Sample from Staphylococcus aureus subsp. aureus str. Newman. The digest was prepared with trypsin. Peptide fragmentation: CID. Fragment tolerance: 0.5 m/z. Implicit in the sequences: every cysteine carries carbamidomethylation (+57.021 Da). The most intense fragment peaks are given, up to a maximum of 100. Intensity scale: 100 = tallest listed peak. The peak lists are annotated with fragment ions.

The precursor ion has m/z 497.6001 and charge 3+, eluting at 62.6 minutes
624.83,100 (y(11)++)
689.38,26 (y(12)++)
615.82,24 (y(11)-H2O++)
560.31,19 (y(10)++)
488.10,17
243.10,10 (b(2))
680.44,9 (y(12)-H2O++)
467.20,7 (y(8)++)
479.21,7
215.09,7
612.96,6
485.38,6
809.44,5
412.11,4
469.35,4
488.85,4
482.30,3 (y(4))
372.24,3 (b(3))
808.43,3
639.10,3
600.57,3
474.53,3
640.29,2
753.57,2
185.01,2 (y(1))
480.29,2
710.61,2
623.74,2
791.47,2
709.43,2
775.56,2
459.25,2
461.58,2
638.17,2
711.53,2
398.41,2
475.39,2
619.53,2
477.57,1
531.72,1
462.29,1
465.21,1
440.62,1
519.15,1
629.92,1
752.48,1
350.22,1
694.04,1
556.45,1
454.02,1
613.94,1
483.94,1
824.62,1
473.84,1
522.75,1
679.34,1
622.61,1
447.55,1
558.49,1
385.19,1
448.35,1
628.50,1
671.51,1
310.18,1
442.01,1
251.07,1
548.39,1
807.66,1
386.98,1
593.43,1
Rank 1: IEEGESQVHALLR[+10.0083] (confidence 99%)
PTMs: a heavy SILAC label on R13
Calculated mass: 1489.7764 Da
Error: +1.4 ppm
Bond coverage: 6 of 12
Organism: Staphylococcus aureus
Precursor neutral mass: 1489.778 Da